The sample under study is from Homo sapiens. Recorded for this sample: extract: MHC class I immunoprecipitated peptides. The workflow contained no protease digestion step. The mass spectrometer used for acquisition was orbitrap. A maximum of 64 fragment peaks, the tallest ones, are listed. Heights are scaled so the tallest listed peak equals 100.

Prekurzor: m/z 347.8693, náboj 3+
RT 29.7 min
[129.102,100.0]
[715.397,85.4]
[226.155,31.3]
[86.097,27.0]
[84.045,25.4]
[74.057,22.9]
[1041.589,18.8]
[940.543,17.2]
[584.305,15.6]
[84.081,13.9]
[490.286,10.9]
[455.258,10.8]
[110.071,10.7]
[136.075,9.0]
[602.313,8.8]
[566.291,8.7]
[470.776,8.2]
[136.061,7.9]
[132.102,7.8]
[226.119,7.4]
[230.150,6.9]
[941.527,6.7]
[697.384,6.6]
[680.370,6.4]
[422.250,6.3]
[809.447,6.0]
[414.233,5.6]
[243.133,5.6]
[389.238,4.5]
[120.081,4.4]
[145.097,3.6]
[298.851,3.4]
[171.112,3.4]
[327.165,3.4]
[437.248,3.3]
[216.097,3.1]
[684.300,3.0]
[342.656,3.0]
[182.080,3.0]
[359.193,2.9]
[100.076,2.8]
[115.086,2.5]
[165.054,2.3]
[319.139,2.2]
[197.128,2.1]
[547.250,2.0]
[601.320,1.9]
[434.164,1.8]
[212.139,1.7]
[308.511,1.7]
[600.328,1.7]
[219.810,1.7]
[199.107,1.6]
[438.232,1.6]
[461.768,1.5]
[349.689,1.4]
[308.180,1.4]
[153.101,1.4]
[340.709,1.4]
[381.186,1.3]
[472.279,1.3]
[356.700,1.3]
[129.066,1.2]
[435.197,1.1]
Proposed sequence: TPKPQTKEL (confident)
Modified residues: none; Elemental formula: C46H80N12O15; Precursor mass error: -0.5 ppm; Matched intensity: 49%; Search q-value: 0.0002; Protein: Phosphatidylinositol 4,5-bisphosphate 3-kinase catalytic subunit delta isoform (PIK3CD, O00329); Species: Homo sapiens; Measured neutral mass: 1040.586 Da; Residues the ladder does not order: P4-Q5, K7-E8
Annotated peaks: 84.045 imm(E-H2O) | 84.081 imm(K-NH3) | 86.097 imm(L/I) | 132.102 y(1) | 171.112 a(2) | 199.107 b(2) | 243.133 y(2)-H2O | 327.165 PQT internal | 349.689 y(6)-NH3²⁺ | 359.193 TKE internal | 389.238 y(3) | 422.250 y(7)²⁺ | 455.258 KPQT internal | 461.768 y(8)-H2O²⁺ | 470.776 y(8)²⁺ | 472.279 y(4)-H2O | 490.286 y(4) | 584.305 PQTKE internal | 600.328 y(5)-H2O | 601.320 y(5)-NH3 | 697.384 y(6)-H2O | 715.397 y(6) | 940.543 y(8) | 1041.589 parent